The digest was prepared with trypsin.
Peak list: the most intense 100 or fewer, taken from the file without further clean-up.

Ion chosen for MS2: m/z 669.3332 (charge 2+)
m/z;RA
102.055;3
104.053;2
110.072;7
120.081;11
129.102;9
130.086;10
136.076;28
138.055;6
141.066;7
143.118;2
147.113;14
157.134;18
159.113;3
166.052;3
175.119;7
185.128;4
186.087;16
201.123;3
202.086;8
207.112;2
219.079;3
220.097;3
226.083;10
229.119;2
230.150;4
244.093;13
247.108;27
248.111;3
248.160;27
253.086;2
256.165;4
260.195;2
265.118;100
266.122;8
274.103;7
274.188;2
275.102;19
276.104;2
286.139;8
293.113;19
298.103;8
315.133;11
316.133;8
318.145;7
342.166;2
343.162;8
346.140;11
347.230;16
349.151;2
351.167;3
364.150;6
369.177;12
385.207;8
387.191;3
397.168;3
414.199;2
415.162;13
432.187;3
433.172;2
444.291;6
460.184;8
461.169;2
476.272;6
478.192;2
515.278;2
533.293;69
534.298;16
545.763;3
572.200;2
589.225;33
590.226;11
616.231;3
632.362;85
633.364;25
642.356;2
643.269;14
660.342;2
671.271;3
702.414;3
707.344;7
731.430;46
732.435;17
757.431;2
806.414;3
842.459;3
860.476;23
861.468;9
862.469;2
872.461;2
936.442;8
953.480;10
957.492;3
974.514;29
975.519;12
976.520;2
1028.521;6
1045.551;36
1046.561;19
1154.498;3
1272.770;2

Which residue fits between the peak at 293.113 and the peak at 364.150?
Difference 71.037, in line with alanine (A) (residue mass 71.037).

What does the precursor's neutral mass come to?
1336.652 Da, obtained as 2 × (m/z − 1.00728).

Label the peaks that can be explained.
102.055 -> a_1 | 129.102 -> y_1-H2O | 130.086 -> y_1-NH3 | 136.076 -> immonium Y | 147.113 -> y_1 | 186.087 -> AN internal | 201.123 -> VT internal | 226.083 -> NE-H2O internal | 229.119 -> EV internal | 230.150 -> y_2-H2O | 244.093 -> NE internal | 248.160 -> y_2 | 256.165 -> VVG internal | 265.118 -> a_2 | 266.122 -> a_2 isotope | 275.102 -> b_2-H2O | 276.104 -> b_2-H2O isotope | 286.139 -> VGE internal | 293.113 -> b_2 | 343.162 -> NEV internal | 346.140 -> b_3-H2O | 347.230 -> y_3 | 349.151 -> YAN internal | 364.150 -> b_3 | 385.207 -> EVVG internal | 414.199 -> ANEV internal | 460.184 -> b_4-H2O | 461.169 -> b_4-NH3 | 476.272 -> y_4 | 478.192 -> b_4 | 515.278 -> y_5-H2O | 533.293 -> y_5 | 534.298 -> y_5 isotope | 589.225 -> b_5-H2O | 590.226 -> b_5-H2O isotope | 632.362 -> y_6 | 633.364 -> y_6 isotope | 731.430 -> y_7 | 732.435 -> y_7 isotope | 842.459 -> y_8-H2O | 860.476 -> y_8 | 957.492 -> y_9-NH3 | 974.514 -> y_9 | 975.519 -> y_9 isotope | 976.520 -> y_9 2nd isotope | 1028.521 -> y_10-NH3 | 1045.551 -> y_10 | 1046.561 -> y_10 isotope

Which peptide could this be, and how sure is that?
EYANEVVGEVTK
Match probability: 99%

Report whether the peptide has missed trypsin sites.
It has none.

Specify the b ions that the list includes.
b2, b3 and b4.